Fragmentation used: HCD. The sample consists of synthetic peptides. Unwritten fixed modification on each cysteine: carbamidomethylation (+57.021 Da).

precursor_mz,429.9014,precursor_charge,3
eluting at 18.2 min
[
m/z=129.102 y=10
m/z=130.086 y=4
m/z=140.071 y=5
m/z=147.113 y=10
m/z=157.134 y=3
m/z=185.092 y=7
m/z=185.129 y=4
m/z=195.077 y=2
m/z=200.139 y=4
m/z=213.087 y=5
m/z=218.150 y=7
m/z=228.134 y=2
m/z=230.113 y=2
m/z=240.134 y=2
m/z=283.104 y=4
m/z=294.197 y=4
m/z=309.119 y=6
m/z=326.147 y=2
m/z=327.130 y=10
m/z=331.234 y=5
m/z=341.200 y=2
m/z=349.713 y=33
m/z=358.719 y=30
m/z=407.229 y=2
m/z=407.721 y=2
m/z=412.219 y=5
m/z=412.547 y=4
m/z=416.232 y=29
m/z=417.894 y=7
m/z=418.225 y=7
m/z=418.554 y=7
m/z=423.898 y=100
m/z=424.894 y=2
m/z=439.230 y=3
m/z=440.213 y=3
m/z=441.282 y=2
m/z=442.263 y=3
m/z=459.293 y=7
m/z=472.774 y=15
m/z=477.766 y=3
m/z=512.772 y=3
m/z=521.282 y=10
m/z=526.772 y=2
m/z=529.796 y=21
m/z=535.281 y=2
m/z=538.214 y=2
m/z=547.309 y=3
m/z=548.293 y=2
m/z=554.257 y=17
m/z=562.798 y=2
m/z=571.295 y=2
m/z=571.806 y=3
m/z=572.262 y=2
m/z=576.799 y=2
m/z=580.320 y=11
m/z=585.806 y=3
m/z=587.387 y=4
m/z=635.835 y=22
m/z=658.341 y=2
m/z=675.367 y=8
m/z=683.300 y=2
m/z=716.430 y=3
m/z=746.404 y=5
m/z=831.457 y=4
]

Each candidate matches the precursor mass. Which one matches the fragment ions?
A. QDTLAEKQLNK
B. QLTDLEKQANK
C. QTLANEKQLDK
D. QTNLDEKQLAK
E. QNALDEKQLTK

D, which is QTNLDEKQLAK. Matching b and y ions: 3 for A, 3 for B, 5 for C, 16 for D and 3 for E.

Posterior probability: 99%
Interpreted peaks: y1+ (147.113) | y2+ (218.150) | y3+ (331.234) | y4+ (459.293) | y5+ (587.387) | y5++ (294.197) | y6+ (716.430) | y6++ (358.719) | y7+ (831.457) | y7++ (416.232) | y8++ (472.774) | y9++ (529.796) | y10++ (580.320) | b2+ (230.113) | b5+ (572.262) | b10++ (571.295) | y1-H2O+ (129.102) | y1-NH3+ (130.086) | y2-H2O+ (200.139) | y4-H2O+ (441.282) | y4-NH3+ (442.263) | y6-H2O++ (349.713) | y7-H2O++ (407.229) | y7-NH3++ (407.721) | y9-NH3++ (521.282) | y10-NH3++ (571.806) | b2-NH3+ (213.087) | b3-H2O+ (326.147) | b3-NH3+ (327.130) | b4-H2O+ (439.230) | b4-NH3+ (440.213) | b5-H2O+ (554.257) | b6-H2O+ (683.300) | b9-H2O++ (526.772) | prec-H2O+++ (423.898) | int(LA-CO) (157.134) | int(LA) (185.129) | int(NL) (228.134)